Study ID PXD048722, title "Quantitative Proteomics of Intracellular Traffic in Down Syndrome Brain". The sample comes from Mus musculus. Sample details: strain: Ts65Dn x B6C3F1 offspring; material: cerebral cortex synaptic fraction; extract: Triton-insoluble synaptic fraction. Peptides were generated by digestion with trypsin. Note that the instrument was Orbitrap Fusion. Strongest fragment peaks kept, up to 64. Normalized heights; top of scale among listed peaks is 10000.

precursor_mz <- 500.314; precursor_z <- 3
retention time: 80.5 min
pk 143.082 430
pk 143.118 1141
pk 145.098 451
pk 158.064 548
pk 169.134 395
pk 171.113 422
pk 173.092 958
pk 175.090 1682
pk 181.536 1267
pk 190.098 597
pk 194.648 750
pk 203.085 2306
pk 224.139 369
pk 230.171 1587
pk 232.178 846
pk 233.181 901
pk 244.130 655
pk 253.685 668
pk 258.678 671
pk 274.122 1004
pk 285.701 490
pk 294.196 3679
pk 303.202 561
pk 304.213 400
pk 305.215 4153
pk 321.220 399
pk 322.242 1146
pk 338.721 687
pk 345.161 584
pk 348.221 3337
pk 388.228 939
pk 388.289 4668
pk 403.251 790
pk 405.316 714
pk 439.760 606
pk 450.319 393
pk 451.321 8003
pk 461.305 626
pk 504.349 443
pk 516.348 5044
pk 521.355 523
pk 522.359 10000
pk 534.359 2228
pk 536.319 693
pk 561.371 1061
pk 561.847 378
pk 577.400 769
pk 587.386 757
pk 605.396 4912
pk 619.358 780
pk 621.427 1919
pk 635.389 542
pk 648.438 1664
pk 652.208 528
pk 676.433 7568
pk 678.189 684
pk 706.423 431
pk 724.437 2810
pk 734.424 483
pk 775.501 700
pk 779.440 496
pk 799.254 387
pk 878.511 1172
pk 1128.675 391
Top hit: K[TMTpro]TAAVCVAK[TMTpro]
Est. probability: 0.95
Formula: C54[13C]14H121N13[15N]4O17S | Explained intensity: 71% | Backbone bonds with an ion: 7 of 8 | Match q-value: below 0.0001 | Order taken from the database: K1-T2
Peak labels: 522.359 y2, 451.321 y1, 676.433 b4, 516.348 b2-H2O, 605.396 b3, 305.215 tag ion, 294.196 b3-H2O++, 724.437 y4, 203.085 internal VC, 534.359 b2, 621.427 y3, 175.090 internal VC-CO, 648.438 a4, 878.511 b6, 143.118 internal AV-CO, 274.122 internal AVC, 173.092 internal TA, 577.400 a3, 587.386 b3-H2O, 405.316 a1, 775.501 b5, 338.721 b4++, 258.678 b2-H2O++, 244.130 internal TAA, 439.760 b6++, 345.161 internal AAVC, 303.202 b3++, 145.098 internal TA-CO, 504.349 y2-H2O, 706.423 y4-H2O, 143.082 internal AA, 171.113 internal AV